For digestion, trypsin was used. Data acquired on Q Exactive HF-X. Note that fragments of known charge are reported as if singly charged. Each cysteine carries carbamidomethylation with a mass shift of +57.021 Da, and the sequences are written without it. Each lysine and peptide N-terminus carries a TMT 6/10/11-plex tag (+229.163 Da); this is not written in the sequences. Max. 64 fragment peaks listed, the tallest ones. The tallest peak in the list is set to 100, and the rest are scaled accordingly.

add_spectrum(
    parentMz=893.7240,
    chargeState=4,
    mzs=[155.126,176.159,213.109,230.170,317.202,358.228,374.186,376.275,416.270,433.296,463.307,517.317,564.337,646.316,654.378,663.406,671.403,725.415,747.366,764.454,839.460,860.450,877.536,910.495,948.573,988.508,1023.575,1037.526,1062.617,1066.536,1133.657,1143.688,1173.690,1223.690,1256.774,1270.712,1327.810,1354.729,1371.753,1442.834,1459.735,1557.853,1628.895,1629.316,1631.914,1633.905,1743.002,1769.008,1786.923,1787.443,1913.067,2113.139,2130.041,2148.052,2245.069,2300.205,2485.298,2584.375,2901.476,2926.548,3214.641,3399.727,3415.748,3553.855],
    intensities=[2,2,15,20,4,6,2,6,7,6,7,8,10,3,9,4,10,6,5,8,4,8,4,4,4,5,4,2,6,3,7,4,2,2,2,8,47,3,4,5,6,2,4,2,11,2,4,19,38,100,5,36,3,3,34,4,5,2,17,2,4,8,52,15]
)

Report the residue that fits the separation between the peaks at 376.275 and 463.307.
Spacing 87.032 -> serine (S), residue mass 87.032.

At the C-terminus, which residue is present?
Lysine, written K.

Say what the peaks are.
376.275 -> y1 +K | 463.307 -> y2 +S | 671.403 -> y4 +AH | 1143.688 -> y6 +KD | 1256.774 -> y7 +L | 1327.810 -> y8 +A | 1442.834 -> y9 +N[Deamidated] | 1628.895 -> y11 +GE | 1913.067 -> y13 +QR | 2113.139 -> y15 +AE | 2485.298 -> y19 | 2584.375 -> y20 +V | 2926.548 -> y23 +TLQ | 3214.641 -> y25 +CQ | 358.228 -> b1 +Q | 646.316 -> b3 +CQ | 747.366 -> b4 +T | 860.450 -> b5 +L | 988.508 -> b6 +Q | 1459.735 -> b11 | 2130.041 -> b17 | 2245.069 -> b18 +N[Deamidated] | 2901.476 -> b22 | 654.378 -> y4-NH3 | 230.170 -> intact tag

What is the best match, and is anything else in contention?
#1 QCQTLQVSVADAEQRGEN[Deamidated]ALKDAHSK (confidence 0.98)

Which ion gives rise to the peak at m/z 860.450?
The peak at m/z 860.450 is assigned to b5, which represents the first 5 residues (QCQTL), charge 1+.

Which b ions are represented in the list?
b1, b3, b4, b5, b6, b11, b17, b18 and b22.

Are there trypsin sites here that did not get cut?
2, after R15 and K21.